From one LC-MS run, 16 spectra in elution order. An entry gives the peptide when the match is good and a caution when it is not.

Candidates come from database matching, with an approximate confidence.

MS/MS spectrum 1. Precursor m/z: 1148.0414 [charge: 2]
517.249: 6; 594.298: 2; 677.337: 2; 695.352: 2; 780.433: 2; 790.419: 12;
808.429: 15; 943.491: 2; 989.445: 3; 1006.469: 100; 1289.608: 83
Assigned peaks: -
Best candidate: not identified

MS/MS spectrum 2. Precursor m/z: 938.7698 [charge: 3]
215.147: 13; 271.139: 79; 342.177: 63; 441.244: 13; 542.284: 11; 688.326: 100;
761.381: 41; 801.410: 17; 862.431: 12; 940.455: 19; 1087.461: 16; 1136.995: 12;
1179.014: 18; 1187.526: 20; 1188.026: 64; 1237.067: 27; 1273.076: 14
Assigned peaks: y6 = 761.381, y7 +T = 862.431, y18 2+ = 1087.461, y19 2+ +V = 1136.995, y20 2+ +T = 1187.526, y21 2+ +V = 1237.067, b3 +GNV = 271.139, b4 +A = 342.177, b5 +V = 441.244, b6 +T = 542.284, y20-NH3 2+ = 1179.014
Best candidate: GNVAVTVSGHTC[+57.0215]QHW[+31.9898]SAQTPHTHNR 0.35

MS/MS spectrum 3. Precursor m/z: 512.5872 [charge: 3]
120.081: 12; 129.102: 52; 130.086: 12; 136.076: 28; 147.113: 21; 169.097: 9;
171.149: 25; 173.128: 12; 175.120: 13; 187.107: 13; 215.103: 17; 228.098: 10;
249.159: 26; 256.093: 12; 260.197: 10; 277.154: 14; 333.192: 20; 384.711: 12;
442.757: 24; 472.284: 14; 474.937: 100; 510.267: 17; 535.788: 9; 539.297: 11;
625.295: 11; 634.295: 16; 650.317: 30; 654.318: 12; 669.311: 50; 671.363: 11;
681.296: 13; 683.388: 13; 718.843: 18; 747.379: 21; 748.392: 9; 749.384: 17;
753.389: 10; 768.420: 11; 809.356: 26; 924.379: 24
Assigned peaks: y1 +R = 175.120, y4 +STF = 510.267, y5 +D = 625.295, y10 2+ = 669.311, y11 2+ +V = 718.843, a2 = 171.149, Imm-F = 120.081, Imm-Y = 136.076
Best candidate: VVYRQ[+0.9840]YTDSTFR 0.85
Theoretical neutral mass: 1534.7416 Da

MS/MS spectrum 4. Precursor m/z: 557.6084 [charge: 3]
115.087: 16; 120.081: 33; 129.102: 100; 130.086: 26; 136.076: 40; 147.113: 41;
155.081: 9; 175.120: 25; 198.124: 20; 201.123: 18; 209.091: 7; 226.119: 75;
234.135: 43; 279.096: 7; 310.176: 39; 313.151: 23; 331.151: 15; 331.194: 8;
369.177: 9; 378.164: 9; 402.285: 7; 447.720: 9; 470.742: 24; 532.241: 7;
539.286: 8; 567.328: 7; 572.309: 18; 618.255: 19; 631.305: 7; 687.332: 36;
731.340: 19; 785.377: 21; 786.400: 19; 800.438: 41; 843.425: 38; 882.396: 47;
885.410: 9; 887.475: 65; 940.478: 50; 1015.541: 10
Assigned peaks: y1 +K = 147.113, y2 +Y = 310.176, y4 +YV = 572.309, y5 +D = 687.332, y6 +V = 786.400, y7 +G = 843.425, y8 +P = 940.478, y8 2+ = 470.742, b6 = 731.340, b8 +PG = 885.410, y1-H2O = 129.102, y1-NH3 = 130.086, a2 = 201.123, internal PGVD = 369.177, internal VDY = 378.164, internal PGVDY = 532.241, internal PGVDYV = 631.305, Imm-Y = 136.076
Best candidate: LDKAC[+71.0371]EPGVDYVYK 0.70

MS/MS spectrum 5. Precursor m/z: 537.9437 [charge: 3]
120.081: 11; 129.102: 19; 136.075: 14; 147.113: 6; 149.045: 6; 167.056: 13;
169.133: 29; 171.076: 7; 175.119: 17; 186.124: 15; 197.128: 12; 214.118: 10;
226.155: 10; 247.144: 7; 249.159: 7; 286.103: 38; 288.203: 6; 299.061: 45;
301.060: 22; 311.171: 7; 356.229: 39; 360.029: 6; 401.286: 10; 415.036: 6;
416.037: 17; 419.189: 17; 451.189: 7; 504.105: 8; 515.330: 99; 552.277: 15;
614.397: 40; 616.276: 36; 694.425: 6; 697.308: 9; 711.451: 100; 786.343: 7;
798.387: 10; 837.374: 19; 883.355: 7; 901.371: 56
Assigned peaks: y1 +R = 175.119, y2 +L = 288.203, y3 +L = 401.286, y4 +N = 515.330, y5 +V = 614.397, y6 +P = 711.451, y6 2+ = 356.229, b6 = 616.276, b8 +P[+15.9949]G = 786.343, b9 +D = 901.371, b9 2+ = 451.189, y6-NH3 = 694.425, b6-CH4SO = 552.277, b9-CH4SO = 837.374, b9-H2O = 883.355, internal PV-CO = 169.133, internal P[+15.9949]G = 171.076, internal KG = 186.124, internal PV = 197.128, internal VN = 214.118, internal PK = 226.155, internal P[+15.9949]GD = 286.103, internal PVN = 311.171
Best candidate: M[+15.9949]GPKGEP[+15.9949]GDPVNLLR 0.70

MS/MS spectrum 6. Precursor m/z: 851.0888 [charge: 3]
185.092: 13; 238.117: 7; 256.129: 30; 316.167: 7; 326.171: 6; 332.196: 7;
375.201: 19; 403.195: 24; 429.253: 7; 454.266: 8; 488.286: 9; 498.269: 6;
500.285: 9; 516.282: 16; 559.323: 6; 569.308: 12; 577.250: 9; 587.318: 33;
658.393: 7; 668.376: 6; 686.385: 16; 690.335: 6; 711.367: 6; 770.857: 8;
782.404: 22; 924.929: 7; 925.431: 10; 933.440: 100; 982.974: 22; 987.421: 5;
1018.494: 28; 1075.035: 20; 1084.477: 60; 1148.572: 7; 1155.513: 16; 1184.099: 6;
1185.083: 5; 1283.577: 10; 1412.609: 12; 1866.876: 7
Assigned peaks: y5 = 577.250, y6 +I = 690.335, y8 +HC[+57.0215] = 987.421, y9 +P = 1084.477, y10 +A = 1155.513, y11 +Q = 1283.577, y12 +E = 1412.609, y13 2+ +K = 770.857, y16 2+ +PVE = 933.440, y17 2+ +V = 982.974, y18 2+ +A = 1018.494, y19 2+ +L = 1075.035, y20 2+ +F = 1148.572, b2 +SP = 185.092, b3 +A = 256.129, b4 +F = 403.195, b5 +L = 516.282, b6 +A = 587.318, b7 +V = 686.385, y16-NH3 2+ = 924.929, b3-H2O = 238.117, b5-H2O = 498.269, b6-H2O = 569.308, b7-H2O = 668.376, a4 = 375.201, a5 = 488.286, a6 = 559.323, a7 = 658.393, internal PAF = 316.167, internal PVE = 326.171, internal AFL = 332.196, internal PVEK = 454.266, internal PAFLA = 500.285, internal PVEKEQ = 711.367, y16-NH3 2+ isotope = 925.431
Best candidate: SPAFLAVPVEKEQAPHC[+57.0215]IC[+57.0215]ANGR 0.99
Theoretical neutral mass: 2550.2471 Da

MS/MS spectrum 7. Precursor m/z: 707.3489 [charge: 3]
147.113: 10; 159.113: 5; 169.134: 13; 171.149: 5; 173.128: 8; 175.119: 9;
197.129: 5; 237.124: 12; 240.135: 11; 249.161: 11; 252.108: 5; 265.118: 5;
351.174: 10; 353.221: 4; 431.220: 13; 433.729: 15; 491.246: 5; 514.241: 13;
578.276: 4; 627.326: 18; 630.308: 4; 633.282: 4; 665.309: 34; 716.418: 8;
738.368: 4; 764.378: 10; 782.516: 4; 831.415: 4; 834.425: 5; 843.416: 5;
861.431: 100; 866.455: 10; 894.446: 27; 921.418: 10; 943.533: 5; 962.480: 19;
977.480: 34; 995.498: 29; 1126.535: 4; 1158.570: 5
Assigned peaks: y1 +K = 147.113, y4 +TNE = 491.246, y5 +S = 578.276, y6 +S = 665.309, y7 +V = 764.378, y8 +P = 861.431, y8 2+ = 431.220, y9 +T = 962.480, b2 +HN = 252.108, b3 +V = 351.174, b4 +Y = 514.241, b5 +I = 627.326, b8 +N[-17.0265]GI = 894.446, b9 +T = 995.498, b10 +Y = 1158.570, b11 2+ +T = 630.308, y4-H2O 2+ = 237.124, y8-H2O = 843.416, b9-H2O = 977.480, a8 = 866.455, internal PV-CO = 169.134, internal PV = 197.129, internal TY = 265.118
Best candidate: HNVYIN[-17.0265]GITYTPVSSTNEK 0.70

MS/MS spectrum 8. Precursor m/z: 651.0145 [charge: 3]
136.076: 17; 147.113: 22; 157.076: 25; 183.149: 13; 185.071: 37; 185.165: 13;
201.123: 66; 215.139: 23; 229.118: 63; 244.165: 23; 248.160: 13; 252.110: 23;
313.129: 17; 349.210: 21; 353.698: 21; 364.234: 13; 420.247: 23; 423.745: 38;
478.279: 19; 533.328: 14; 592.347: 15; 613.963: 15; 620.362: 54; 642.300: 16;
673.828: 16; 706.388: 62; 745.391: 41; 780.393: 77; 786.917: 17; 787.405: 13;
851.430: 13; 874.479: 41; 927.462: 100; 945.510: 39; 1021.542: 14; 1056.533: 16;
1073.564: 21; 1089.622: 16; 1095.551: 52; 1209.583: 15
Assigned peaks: -
Best candidate: no reliable match

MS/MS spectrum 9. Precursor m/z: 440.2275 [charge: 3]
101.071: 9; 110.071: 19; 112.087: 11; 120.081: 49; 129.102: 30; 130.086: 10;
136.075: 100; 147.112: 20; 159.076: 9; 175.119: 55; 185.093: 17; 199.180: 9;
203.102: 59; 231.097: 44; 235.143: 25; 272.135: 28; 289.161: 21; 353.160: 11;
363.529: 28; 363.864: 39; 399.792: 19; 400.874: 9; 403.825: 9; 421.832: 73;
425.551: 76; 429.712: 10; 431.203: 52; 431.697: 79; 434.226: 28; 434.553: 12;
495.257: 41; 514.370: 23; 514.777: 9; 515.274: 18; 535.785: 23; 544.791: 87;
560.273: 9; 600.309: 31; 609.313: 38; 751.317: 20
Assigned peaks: y1 +R = 175.119, y2 +N = 289.161, y8 2+ = 495.257, y9 2+ +V = 544.791, y9 3+ = 363.529, y10 2+ +E = 609.313, b2 +TE = 231.097, y2-NH3 = 272.135, y7-H2O 2+ = 429.712, y9-H2O 2+ = 535.785, y10-H2O 2+ = 600.309, a2 = 203.102, precursor-H2O 3+ = 434.226, precursor-NH3 3+ = 434.553, Imm-R-NH3 = 112.087
Best candidate: TEVIPPLIENR plus a calcium ion in place of two protons (+37.947 Da), site not determined 0.90

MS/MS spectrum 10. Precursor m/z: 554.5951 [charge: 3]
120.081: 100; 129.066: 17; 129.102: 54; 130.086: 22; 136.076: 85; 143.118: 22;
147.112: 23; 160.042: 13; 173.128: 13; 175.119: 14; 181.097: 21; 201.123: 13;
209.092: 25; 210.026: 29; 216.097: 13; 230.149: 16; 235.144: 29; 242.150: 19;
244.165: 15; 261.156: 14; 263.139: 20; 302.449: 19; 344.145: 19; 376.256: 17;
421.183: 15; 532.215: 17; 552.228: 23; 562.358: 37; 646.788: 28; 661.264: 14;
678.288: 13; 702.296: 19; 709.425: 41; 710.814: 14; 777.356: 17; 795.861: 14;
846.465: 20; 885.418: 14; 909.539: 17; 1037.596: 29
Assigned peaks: -
Best candidate: unidentified

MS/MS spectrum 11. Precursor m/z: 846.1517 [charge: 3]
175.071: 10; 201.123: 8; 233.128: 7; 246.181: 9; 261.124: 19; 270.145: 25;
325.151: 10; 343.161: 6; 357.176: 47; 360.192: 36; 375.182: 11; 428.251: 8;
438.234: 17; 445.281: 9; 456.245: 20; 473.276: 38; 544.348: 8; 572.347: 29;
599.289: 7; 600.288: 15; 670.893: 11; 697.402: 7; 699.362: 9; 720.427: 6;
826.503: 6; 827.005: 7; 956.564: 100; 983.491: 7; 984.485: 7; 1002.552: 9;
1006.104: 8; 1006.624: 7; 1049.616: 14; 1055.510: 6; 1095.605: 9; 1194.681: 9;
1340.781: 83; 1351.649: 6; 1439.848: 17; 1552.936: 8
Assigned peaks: y11 = 1340.781, y11 2+ = 670.893, y12 +V = 1439.848, y12 2+ = 720.427, y13 +L = 1552.936
Best candidate: LESLELC[+57.0215]HLVLQQGRKQLLEK via the M+2 peak 0.55

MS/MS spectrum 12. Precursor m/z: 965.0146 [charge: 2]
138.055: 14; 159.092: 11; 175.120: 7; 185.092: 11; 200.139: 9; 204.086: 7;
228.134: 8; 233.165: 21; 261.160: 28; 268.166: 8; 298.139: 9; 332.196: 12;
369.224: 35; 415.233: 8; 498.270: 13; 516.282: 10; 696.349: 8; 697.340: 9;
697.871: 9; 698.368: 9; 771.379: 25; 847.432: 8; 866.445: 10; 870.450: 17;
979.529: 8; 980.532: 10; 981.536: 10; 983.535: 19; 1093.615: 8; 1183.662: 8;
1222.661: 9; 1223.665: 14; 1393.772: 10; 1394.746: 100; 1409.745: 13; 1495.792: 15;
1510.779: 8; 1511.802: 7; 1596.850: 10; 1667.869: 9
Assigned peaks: y1 +R = 175.120, y3 +PP = 369.224, y4 +Q[+0.9840] = 498.270, y6 +SW = 771.379, y7 +V = 870.450, y8 +L = 983.535, y10 +SL = 1183.662, y12 +PN = 1394.746, y12 2+ = 697.871, y13 +T = 1495.792, y14 +T = 1596.850, y15 +A = 1667.869, b2 +FL = 261.160, b3 +A = 332.196, b4-H2O = 415.233, b5-H2O = 516.282, a2 = 233.165, Imm-W = 159.092, y12 2+ isotope = 698.368
Best candidate: FLATTPNSLLVSWQ[+0.9840]PPR via the M+1 peak 0.90
Theoretical neutral mass: 1927.0203 Da

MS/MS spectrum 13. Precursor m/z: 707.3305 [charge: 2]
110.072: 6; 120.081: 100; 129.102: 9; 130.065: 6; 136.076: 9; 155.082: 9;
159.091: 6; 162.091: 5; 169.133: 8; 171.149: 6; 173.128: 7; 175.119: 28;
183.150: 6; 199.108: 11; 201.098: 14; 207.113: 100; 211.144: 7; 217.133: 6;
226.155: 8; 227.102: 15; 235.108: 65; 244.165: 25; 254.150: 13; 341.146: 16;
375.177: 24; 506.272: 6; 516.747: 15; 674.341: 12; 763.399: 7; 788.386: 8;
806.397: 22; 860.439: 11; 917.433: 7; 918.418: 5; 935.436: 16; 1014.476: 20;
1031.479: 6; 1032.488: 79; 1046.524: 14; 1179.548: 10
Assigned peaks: y1 +R = 175.119, y3 +LW[+31.9898] = 506.272, y5 +NW = 806.397, y6 +E = 935.436, y7 +P = 1032.488, y7 2+ = 516.747, y8 +F = 1179.548, b2 +SF = 235.108, y2-H2O = 375.177, y4-H2O = 674.341, y6-H2O = 917.433, y6-NH3 = 918.418, y7-H2O = 1014.476, a2 = 207.113, internal PE-CO = 199.108, internal PE = 227.102, internal PEN = 341.146, Imm-F = 120.081, Imm-W = 159.091
Best candidate: SFFPENWLW[+31.9898]R 0.85
Theoretical neutral mass: 1412.6513 Da

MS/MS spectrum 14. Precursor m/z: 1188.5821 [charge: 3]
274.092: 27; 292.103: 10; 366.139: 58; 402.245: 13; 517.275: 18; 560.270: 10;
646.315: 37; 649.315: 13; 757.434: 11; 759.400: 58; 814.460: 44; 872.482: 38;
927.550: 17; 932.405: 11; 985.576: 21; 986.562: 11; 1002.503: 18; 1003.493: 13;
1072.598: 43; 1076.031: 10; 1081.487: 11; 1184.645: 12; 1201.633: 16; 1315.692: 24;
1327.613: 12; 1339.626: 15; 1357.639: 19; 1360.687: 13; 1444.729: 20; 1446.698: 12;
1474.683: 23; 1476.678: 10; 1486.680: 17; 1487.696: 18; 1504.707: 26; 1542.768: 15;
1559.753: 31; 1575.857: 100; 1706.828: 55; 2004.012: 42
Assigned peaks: -
Best candidate: not identified

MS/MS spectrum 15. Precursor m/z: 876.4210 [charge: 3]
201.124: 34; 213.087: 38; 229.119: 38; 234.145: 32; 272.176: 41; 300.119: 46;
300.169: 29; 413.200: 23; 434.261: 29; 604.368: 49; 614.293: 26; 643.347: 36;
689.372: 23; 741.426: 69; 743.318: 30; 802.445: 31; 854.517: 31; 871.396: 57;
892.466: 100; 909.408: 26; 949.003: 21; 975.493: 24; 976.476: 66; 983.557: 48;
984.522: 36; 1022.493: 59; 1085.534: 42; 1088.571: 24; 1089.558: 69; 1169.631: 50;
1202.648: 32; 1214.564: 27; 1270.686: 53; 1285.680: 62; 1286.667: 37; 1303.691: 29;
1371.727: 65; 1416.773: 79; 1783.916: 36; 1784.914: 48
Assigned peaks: y4 = 614.293, y6 +QE = 871.396, y8 +TL = 1085.534, y9 +E = 1214.564, b8 = 909.408, b9 +L = 1022.493
Best candidate: N[+0.9840]QDVHSINLPFFETLQEYFER 0.30 / NQ[+0.9840]DVHSINLPFFETLQEYFER 0.30 / NQDVHSIN[+0.9840]LPFFETLQEYFER 0.25
Positional isomers that this scan does not fully resolve.

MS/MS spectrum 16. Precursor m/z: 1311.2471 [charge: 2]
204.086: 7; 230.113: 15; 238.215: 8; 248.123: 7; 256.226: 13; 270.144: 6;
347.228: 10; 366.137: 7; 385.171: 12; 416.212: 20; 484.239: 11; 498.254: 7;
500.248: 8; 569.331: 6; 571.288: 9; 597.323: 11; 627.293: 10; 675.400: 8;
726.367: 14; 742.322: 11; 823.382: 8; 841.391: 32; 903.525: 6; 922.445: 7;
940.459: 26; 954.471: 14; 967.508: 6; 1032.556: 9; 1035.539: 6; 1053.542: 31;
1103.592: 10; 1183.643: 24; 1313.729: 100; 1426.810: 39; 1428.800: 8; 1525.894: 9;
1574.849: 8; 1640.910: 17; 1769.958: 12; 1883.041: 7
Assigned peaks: y8 = 967.508
Best candidate: ANRPFLVFIREVPLNTIIFM[+15.9949]GR via the M+2 peak 0.55 / LAFILSRATPRPALGPLSYREHR 0.05
The fragments do not clearly separate these candidates.

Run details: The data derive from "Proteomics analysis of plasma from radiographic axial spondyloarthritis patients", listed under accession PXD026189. The origin of the sample is Homo sapiens. Digestion of the proteins employed trypsin. Source instrument: Q Exactive HF.